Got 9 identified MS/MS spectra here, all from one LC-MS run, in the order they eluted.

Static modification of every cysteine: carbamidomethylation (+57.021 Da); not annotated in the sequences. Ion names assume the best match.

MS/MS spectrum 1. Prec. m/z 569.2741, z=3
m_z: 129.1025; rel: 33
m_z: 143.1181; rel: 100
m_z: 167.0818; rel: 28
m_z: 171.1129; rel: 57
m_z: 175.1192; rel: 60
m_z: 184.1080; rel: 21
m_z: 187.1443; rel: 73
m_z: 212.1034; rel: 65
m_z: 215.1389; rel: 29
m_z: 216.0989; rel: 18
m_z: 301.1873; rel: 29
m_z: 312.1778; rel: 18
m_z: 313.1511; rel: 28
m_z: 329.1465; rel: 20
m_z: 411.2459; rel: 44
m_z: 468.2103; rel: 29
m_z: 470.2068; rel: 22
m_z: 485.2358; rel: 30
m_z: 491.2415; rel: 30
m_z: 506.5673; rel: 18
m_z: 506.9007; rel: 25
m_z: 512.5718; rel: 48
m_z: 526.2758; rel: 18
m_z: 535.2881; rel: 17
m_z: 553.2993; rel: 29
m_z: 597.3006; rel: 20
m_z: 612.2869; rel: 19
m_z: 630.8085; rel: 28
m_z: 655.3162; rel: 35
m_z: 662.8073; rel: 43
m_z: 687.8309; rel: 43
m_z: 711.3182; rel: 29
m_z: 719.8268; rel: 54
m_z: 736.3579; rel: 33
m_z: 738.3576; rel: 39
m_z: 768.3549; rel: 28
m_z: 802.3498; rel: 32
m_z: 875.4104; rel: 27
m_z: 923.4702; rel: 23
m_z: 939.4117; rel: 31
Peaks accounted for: y1 +R (175.12), y2 +H (312.18), y3 +V (411.25), y4 +D (526.28), y5 +E (655.32), y6 +M[+15.9949] (802.35), y7 +H (939.41), y7++ (470.21), y10++ +ANV (612.29), y11++ +T (662.81), y12++ +N (719.83), y13++ +P (768.35), y13+++ (512.57), b2 +VA (171.11), y6-CH4SO (738.36), y7-CH4SO (875.41), y11-CH4SO++ (630.81), y12-CH4SO++ (687.83), y12-NH3++ (711.32), y13-CH4SO++ (736.36), a2 (143.12), internal PN-CO (184.11), internal PN (212.10), internal NT (216.10), internal PNT (313.15), internal PNTANV (597.30)
Candidate peptides:
1) VAPNTANVHM[+15.9949]EDVHR (confidence 99%)

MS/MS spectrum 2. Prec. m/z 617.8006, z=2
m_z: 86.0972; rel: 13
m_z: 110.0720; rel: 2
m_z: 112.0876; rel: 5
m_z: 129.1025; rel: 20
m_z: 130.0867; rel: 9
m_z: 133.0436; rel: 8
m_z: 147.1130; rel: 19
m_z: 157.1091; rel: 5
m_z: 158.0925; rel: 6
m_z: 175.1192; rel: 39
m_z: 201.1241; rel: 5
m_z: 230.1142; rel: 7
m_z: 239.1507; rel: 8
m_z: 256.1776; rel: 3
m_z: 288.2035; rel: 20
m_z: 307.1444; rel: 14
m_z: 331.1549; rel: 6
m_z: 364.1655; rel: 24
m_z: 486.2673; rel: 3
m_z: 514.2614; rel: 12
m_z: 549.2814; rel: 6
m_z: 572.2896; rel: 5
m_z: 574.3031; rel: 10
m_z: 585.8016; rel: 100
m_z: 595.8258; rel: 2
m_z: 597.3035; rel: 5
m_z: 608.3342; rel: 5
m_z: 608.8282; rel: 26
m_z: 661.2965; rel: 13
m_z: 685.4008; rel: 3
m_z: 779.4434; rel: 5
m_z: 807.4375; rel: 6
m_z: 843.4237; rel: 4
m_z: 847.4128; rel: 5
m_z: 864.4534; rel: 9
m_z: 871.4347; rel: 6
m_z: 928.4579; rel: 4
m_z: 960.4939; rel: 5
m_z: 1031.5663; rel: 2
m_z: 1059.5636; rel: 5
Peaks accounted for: y1 +K (147.11), y2 +C (307.14), y3 +G (364.17), y5 +PL (574.30), b2 +VR (256.18), b4 +EE (514.26), b5 +M[+15.9949] (661.30), b5++ (331.15), b7 +PL (871.43), b8 +G (928.46), y1-H2O (129.10), y1-NH3 (130.09), b2-NH3 (239.15), b5-CH4SO (597.30), b7-CH4SO (807.44), b8-CH4SO (864.45), a4 (486.27), prec-CH4SO++ (585.80), imm L/I (86.10), imm R-NH3 (112.09), imm C(cam) (133.04)
Candidate peptides:
1) VREEM[+15.9949]PLGCK (confidence 99%)

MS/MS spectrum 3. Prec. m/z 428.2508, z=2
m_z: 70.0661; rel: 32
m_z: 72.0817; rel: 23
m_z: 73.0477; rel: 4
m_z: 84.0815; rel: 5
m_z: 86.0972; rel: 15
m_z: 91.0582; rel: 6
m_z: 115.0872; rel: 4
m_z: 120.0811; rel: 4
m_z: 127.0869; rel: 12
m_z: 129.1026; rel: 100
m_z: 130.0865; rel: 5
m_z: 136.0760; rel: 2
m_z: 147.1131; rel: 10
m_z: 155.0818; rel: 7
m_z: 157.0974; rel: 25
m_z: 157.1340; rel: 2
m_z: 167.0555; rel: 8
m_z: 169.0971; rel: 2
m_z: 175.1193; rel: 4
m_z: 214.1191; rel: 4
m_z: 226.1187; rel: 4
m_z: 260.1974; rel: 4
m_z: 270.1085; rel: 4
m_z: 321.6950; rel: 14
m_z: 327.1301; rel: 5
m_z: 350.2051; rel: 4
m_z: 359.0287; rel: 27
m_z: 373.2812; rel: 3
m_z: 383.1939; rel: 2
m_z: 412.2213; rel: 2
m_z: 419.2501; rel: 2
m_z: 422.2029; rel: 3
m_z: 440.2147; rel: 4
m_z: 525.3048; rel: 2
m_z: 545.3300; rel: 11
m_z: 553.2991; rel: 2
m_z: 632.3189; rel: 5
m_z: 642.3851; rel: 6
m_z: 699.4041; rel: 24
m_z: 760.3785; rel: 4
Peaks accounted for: y1 +K (147.11), y2 +L (260.20), y3 +L (373.28), y5 +GD (545.33), y6 +P (642.39), y6++ (321.70), y7 +G (699.40), y7++ (350.21), b2 +GV (157.10), b3 +G (214.12), y1-NH3 (130.09), a2 (129.10), prec-H2O++ (419.25), internal GP-CO (127.09), internal GP (155.08), internal PGD (270.11), internal GPGD (327.13), internal PGDL (383.19), imm P (70.07), imm V (72.08), imm K-NH3 (84.08), imm L/I (86.10)
Candidate peptides:
1) GVGPGDLLK (confidence 99%)

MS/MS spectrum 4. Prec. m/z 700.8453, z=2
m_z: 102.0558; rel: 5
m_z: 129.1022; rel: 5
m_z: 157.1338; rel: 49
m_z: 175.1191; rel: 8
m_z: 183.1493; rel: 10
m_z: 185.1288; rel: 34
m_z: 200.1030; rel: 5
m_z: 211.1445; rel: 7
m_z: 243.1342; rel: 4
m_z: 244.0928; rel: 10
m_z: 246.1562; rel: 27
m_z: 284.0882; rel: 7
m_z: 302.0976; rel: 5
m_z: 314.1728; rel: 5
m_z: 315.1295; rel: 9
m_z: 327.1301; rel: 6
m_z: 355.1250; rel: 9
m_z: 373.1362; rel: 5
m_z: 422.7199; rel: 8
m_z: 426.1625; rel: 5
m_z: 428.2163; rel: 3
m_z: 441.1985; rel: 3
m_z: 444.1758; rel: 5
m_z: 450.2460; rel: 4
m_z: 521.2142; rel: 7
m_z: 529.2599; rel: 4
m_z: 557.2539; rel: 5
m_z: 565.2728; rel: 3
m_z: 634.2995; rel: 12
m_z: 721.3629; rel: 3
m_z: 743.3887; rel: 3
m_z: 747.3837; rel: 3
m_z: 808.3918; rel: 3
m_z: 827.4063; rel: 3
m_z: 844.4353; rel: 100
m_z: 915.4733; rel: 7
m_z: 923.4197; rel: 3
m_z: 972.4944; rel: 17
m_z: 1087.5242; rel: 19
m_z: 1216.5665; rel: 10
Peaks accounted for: y1 +R (175.12), y2 +A (246.16), y4 +CD (521.21), y5 +L (634.30), y6 +I (747.38), y7 +P (844.44), y7++ (422.72), y8 +A (915.47), y9 +G (972.49), y10 +D (1087.52), y11 +E (1216.57), b2 +AL (185.13), b3 +E (314.17), b6 +DGA (557.25), y7-NH3 (827.41), a2 (157.13), a6 (529.26), internal PI-CO (183.15), internal PI (211.14), internal LE (243.13), internal DGA (244.09), internal EDG-H2O (284.09), internal EDG (302.10), internal EDGA (373.14), imm E (102.06)
Candidate peptides:
1) ALEDGAPILCDAR (confidence 99%)
Probable second peptide in the scan: LRMNIDASSSTDSGVDFGAR, 3+, precursor 700.33. Ions: y4 (450.25), y5 (565.27), y7 (721.36), b6 (743.39), y8 (808.39), y9 (923.42)

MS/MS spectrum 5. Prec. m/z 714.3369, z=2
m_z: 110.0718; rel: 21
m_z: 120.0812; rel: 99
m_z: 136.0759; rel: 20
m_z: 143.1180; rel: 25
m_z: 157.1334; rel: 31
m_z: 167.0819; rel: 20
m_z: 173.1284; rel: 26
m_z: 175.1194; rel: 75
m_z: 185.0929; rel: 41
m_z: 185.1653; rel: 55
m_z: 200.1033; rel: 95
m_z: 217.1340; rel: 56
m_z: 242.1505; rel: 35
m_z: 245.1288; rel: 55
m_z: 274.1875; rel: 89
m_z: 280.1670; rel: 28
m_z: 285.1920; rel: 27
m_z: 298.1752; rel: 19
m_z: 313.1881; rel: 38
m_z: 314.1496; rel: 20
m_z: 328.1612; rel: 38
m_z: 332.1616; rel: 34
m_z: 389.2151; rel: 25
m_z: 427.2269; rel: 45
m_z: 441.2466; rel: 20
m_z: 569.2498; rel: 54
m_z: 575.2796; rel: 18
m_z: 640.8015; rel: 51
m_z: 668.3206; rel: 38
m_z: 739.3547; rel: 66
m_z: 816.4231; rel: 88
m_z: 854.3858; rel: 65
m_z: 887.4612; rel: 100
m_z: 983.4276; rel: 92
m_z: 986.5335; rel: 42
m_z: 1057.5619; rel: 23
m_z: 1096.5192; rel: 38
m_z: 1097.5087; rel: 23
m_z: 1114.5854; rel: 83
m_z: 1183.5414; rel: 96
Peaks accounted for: y1 +R (175.12), y4 +ACY (569.25), y5 +V (668.32), y6 +A (739.35), y7 +D (854.39), y8 +E (983.43), y9 +L (1096.52), y10 +S (1183.54), y11++ +P (640.80), b2 +FP (245.13), b3 +S (332.16), b3-H2O (314.15), a2 (217.13), internal PS-H2O (167.08), internal PS (185.09), internal AVA (242.15), internal PSL-H2O (280.17), internal PSL (298.18), imm F (120.08), imm Y (136.08)
Candidate peptides:
1) FPSLEDAVACYR (confidence 99%)

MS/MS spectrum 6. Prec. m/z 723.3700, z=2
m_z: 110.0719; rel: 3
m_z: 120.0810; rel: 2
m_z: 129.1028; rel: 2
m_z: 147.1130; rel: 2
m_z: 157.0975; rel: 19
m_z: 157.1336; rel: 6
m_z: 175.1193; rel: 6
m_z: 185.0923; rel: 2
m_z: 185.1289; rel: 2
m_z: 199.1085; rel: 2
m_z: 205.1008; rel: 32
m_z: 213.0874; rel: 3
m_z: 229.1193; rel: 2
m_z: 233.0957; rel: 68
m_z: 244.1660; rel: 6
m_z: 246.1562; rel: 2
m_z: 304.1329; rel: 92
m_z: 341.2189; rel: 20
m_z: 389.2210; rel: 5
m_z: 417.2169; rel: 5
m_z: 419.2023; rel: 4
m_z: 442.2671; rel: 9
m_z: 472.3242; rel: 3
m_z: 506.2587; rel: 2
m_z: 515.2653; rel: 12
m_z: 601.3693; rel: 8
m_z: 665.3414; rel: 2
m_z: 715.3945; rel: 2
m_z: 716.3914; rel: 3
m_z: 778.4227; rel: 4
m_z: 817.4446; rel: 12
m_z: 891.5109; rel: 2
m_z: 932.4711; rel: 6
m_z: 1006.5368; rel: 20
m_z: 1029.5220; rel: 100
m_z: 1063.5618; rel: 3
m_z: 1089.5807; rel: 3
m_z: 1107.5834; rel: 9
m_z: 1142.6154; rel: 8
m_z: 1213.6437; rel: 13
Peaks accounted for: y1 +R (175.12), y2 +A (246.16), y4 +LL (472.32), y5 +E (601.37), y6 +D (716.39), y7 +T (817.44), y8 +D (932.47), y9 +P (1029.52), y9++ (515.27), y10 +L (1142.62), y11 +A (1213.64), b2 +TM (233.10), b3 +A (304.13), b4 +L (417.22), y9-H2O++ (506.26), a2 (205.10), a4 (389.22), internal AL-CO (157.13), internal PD-CO (185.09), internal AL (185.13), internal PD (213.09)
Candidate peptides:
1) TMALPDTDELLAR (confidence 99%)

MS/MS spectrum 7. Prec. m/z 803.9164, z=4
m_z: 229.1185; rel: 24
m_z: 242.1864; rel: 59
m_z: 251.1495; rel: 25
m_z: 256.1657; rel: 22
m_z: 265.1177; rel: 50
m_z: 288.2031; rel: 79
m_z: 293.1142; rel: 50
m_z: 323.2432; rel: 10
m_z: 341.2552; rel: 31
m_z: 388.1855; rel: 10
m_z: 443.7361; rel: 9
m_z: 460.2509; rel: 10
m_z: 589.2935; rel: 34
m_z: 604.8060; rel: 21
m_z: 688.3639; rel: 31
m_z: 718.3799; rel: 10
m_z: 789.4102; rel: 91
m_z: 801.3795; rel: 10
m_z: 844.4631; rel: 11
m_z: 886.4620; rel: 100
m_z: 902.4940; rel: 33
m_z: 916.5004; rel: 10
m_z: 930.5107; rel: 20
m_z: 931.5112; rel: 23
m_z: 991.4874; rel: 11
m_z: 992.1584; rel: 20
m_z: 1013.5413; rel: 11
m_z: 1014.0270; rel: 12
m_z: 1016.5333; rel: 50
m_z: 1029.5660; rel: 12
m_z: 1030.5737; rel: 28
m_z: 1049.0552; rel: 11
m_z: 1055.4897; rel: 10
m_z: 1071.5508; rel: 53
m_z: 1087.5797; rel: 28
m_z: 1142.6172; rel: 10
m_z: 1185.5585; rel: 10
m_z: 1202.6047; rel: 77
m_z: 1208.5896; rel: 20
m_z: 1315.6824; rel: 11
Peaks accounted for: y2 +IR (288.20), y6 (718.38), y7 +A (789.41), y8 +P (886.46), y8++ (443.74), y10 +GQ (1071.55), y11 +H (1208.59), y11++ (604.81), y16++ (916.50), y18++ +GH (1013.54), y19++ +A (1049.06), b2 +IK (242.19), b3 +V (341.26), b3-H2O (323.24), internal VE (229.12), internal LH (251.15)
Candidate peptides:
1) IKVETEDDSVAGHFLHLLHGQPATEAEIR (confidence 90%)

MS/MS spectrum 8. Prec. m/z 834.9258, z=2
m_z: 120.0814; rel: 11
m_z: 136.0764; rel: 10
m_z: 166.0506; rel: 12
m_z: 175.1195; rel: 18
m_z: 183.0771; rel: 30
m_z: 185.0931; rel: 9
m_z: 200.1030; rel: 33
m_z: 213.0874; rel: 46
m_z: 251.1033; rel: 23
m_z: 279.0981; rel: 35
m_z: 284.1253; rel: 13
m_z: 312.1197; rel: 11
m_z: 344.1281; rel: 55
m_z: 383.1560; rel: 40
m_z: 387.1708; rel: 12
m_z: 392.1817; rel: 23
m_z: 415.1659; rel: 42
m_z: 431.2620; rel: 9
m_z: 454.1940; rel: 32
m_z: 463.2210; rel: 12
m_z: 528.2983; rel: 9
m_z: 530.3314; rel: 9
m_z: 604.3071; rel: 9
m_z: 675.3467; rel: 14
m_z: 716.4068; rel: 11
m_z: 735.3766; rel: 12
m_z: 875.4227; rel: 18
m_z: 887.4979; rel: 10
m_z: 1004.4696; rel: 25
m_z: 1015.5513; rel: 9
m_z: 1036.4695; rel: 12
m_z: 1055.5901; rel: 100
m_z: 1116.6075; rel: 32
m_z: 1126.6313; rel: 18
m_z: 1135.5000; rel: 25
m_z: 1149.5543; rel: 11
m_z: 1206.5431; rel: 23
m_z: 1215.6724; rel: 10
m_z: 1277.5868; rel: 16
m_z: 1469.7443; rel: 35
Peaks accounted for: y1 +R (175.12), y9 (887.50), y10 +Q (1015.55), y11 +T (1116.61), y12 +V (1215.67), b2 +[-17.0265]-QA (183.08), b3 +E (312.12), b4 +A (383.16), b5 +A (454.19), b2-NH3 (166.05), a3 (284.13)
Candidate peptides:
1) [-17.0265]-QAEAAVTQAESAIAVAR (confidence 90%)
Probable second peptide in the scan: AQPDMAPELWVNAVK, 2+, precursor 834.92. Ions: b2 (200.10), y4 (431.26), y5 (530.33), y6 (716.41), y9 (1055.59), y10 (1126.63), y13 (1469.74)

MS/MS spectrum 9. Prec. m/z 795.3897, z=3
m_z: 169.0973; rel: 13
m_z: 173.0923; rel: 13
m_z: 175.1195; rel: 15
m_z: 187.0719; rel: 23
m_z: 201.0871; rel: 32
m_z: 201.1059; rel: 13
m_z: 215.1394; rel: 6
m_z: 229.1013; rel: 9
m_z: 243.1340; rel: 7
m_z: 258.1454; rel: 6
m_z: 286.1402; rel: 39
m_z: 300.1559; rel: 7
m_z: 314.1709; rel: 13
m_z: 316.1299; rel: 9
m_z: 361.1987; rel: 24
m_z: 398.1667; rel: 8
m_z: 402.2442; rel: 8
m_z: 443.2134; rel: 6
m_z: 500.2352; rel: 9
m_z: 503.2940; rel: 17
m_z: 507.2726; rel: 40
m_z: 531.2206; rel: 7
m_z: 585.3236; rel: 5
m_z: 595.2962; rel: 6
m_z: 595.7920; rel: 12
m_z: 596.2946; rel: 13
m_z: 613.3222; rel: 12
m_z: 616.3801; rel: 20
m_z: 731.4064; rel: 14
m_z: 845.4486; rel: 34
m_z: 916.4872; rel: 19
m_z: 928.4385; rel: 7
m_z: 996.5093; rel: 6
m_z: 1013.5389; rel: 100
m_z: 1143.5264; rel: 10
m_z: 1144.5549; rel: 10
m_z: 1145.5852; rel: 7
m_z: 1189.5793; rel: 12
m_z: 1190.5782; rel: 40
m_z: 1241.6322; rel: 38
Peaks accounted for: y1 +R (175.12), y3 +QV (402.24), y4 +T (503.29), y5 +L (616.38), y6 +D (731.41), y7 +N (845.45), y8 +A (916.49), y9 +P (1013.54), y9++ (507.27), y11 +PM (1241.63), b2 +AE (201.09), b3 +I (314.17), b4 +E (443.21), b5 +G (500.24), b6 +L (613.32), b8 +WE (928.44), b10 +NT (1143.53), y9-NH3 (996.51), a2 (173.09), a6 (585.32), internal PA (169.10), internal EG (187.07), internal PM-CO (201.11), internal LT (215.14), internal PM (229.10), internal EI (243.13), internal IEG (300.16), internal WE (316.13), internal PAND (398.17), internal WENT (531.22)
Candidate peptides:
1) AEIEGLWENTPMPANDLTQVR (confidence 99%)

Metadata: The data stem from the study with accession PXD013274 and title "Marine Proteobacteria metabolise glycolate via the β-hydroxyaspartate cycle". The sample is from Paracoccus denitrificans PD1222. Sample details: strain: PD1222; material: cells; time: mid-exponential phase; extract: SDS lysate, tryptic peptides (SP3). Protease used: trypsin. For these measurements the instrument was Q Exactive.